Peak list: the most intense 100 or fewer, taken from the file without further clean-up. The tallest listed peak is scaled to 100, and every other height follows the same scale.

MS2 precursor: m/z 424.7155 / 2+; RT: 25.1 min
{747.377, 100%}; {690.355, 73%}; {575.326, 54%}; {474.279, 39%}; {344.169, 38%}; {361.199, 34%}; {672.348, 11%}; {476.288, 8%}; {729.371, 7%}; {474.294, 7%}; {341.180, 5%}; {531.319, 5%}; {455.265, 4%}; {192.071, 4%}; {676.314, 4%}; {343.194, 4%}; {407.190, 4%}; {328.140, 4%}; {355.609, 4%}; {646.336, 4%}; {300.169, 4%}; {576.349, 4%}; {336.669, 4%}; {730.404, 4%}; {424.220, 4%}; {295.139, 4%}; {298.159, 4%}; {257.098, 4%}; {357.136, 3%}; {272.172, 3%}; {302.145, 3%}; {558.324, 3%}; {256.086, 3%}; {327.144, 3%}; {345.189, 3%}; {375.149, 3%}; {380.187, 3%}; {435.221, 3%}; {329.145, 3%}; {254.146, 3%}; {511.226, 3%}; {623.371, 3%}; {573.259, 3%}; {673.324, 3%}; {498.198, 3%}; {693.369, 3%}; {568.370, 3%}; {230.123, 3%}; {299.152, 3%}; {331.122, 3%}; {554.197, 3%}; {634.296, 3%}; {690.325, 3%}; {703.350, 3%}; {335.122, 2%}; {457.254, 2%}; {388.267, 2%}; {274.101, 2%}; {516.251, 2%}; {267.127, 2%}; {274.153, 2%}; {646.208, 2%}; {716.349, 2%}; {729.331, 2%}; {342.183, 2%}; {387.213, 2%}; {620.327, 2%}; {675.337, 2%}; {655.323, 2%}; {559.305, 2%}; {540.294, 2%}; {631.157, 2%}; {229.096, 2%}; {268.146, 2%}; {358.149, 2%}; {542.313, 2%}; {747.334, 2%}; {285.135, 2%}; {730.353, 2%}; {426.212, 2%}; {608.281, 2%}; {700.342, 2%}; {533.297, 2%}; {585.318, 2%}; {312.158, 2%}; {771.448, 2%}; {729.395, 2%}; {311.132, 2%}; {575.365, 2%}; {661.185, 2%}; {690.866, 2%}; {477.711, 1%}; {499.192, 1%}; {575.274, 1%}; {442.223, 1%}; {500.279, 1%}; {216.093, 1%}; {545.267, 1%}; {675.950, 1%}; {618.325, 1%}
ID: TGDTIWR
Est. probability: 0.99
PTMs: none; Molecular formula: C37H57N11O12; Mass error: -2.8 ppm; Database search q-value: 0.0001
Labelled peaks: 272.172 is internal IW-CO, 274.101 is b3, 300.169 is internal IW, 344.169 is y2-NH3, 357.136 is b4-H2O, 361.199 is y2, 375.149 is b4, 457.254 is y3-NH3, 474.279 is y3, 575.326 is y4, 672.348 is y5-H2O, 673.324 is y5-NH3, 690.355 is y5, 729.371 is y6-H2O, 730.353 is y6-NH3, 747.377 is y6

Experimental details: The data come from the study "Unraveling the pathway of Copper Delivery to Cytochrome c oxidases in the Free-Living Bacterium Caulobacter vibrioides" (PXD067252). Source species: Caulobacter vibrioides NA1000. Sample details: strain: NA1000; material: whole cells. Cleavage enzyme: trypsin. For these measurements the instrument was timsTOF Pro.